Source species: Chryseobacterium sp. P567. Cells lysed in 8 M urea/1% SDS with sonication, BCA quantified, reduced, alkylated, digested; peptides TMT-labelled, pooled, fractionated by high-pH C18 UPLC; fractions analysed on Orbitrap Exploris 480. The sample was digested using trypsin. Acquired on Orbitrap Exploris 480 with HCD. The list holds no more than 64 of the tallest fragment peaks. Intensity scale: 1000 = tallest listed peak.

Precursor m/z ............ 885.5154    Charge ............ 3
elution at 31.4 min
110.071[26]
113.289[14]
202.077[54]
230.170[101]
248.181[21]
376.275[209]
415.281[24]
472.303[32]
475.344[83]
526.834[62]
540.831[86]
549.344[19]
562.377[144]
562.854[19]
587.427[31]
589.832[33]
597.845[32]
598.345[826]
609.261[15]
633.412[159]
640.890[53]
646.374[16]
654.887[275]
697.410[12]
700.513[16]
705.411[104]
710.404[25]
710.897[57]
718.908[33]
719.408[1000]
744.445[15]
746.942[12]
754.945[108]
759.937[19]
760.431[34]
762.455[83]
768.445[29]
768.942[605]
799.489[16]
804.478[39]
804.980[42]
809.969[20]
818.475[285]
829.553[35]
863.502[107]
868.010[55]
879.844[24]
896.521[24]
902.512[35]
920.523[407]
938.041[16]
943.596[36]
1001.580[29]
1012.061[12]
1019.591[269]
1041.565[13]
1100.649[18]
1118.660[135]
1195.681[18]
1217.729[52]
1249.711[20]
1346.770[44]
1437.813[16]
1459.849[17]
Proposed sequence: [+229.1629]-K[+229.1629]IENHDIEVVVGTEASVK[+229.1629], probability 0.99
Chemical formula: C109[13C]12H203N26[15N]3O36
Theoretical neutral mass: 2653.5259 Da
Intensity explained: 88%
Bonds covered: 17 of 17
Protein match: SusC/RagA family TonB-linked outer membrane protein (EU348_03050, A0A411DIJ2)
Protein positions: 436-453
Order not shown by the fragments: none
Peaks accounted for:
b8^2+: 719.408
b6^2+: 598.345
b9^2+: 768.942
y7: 920.523
b10^2+: 818.475
b7^2+: 654.887
y8: 1019.591
y1: 376.275
y4: 633.412
y3: 562.377
y9: 1118.660
y6: 863.502
intact tag: 230.170
b5^2+: 540.831
y2: 475.344
y5: 762.455
b8-17^2+: 710.897
b11^2+: 868.010
y10: 1217.729
y11: 1346.770
b4: 943.596
y7-18: 902.512
b3: 829.553
b9-17^2+: 760.431
b6-17^2+: 589.832
b4^2+: 472.303
b1: 587.427
y8-18: 1001.580
Imm-H: 110.071
b8-18^2+: 710.404
b12^2+: 896.521
parent-17^3+: 879.844
b3^2+: 415.281
b10-17^2+: 809.969
b9-18^2+: 759.937
y9-18: 1100.649
b6: 1195.681
y12: 1459.849
b7-17^2+: 646.374
b2: 700.513
b13-18^2+: 938.041
b8: 1437.813
y5-18: 744.445